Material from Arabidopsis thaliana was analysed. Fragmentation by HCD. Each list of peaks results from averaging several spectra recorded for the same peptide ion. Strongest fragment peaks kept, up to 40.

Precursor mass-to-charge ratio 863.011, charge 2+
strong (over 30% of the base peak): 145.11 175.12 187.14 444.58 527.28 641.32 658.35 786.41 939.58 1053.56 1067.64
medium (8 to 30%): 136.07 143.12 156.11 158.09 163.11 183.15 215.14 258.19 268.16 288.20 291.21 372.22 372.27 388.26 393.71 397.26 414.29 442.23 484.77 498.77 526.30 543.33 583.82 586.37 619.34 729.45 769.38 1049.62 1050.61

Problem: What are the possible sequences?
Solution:
  [+144.1021]-IREDQPLGIAVTLR [99%]

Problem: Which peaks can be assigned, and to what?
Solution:
145.11 intact tag
158.09 y1-17
175.12 y1
187.14 int. TL-28
215.14 int. TL
258.19 b1
268.16 int. PLG
288.20 y2
372.22 y3-17
397.26 b2-17
414.29 b2
498.77 b7^2
526.30 b3-17
527.28 b8^2
543.33 b3
583.82 b9^2
619.34 b10^2
641.32 b4-17
658.35 b4
729.45 y7
769.38 b5-17
786.41 b5
939.58 y9
1049.62 y10-18
1050.61 y10-17
1053.56 b8
1067.64 y10

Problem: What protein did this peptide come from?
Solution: Large ribosomal subunit protein uL5c (RPL5, O04603), residues 134 to 147.